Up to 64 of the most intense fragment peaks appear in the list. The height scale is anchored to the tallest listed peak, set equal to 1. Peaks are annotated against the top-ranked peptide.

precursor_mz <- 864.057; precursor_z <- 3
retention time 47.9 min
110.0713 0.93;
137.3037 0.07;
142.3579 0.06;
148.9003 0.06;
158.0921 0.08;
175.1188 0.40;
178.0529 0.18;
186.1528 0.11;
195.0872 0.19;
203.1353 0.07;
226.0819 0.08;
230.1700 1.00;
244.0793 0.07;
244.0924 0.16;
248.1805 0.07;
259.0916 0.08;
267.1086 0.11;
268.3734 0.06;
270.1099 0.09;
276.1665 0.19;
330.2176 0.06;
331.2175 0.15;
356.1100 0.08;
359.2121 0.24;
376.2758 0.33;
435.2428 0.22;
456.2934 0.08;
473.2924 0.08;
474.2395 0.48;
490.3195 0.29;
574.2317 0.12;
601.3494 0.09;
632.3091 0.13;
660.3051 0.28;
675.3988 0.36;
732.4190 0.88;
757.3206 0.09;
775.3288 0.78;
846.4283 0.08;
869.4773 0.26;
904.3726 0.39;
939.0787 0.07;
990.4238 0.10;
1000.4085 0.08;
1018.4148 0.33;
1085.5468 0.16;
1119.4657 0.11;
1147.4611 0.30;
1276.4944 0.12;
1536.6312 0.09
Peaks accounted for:
110.07: imm. H
195.09: int HG
226.08: int EN-H2O
230.17: cleaved tag
244.09: int EN
259.09: int EE
267.11: int EH
331.22: a1
359.21: b1
376.28: y1
435.24: y6(2+)
473.29: y2-NH3
474.24: b2
490.32: y2
601.35: y3-NH3
632.31: a4
660.31: b4
675.40: y4
732.42: y5
757.32: b5-H2O
775.33: b5
869.48: y6
904.37: b6
990.42: a7
1000.41: b7-H2O
1018.41: b7
1085.55: y8
1119.47: a8
1147.46: b8
1276.49: b9
Possible identities:
* (+229.16)-EDGEDENEEGTASEHGGQNK(+229.16): 99%
Modifications: a TMT 6/10/11-plex tag on the N-terminus and a TMT 6/10/11-plex tag on K20
Elemental formula: C97[13C]8H162N28[15N]2O46
Cleavages seen: 14 of 19
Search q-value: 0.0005
Species: Homo sapiens
Order not fixed by the main ion series: G3-E4, G10-A12, S13-E14, G17-Q18

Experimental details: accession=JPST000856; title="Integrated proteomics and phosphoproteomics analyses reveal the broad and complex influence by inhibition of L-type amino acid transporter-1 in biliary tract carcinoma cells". Derived from Homo sapiens. The protease used was trypsin. The peptides were measured on Q Exactive.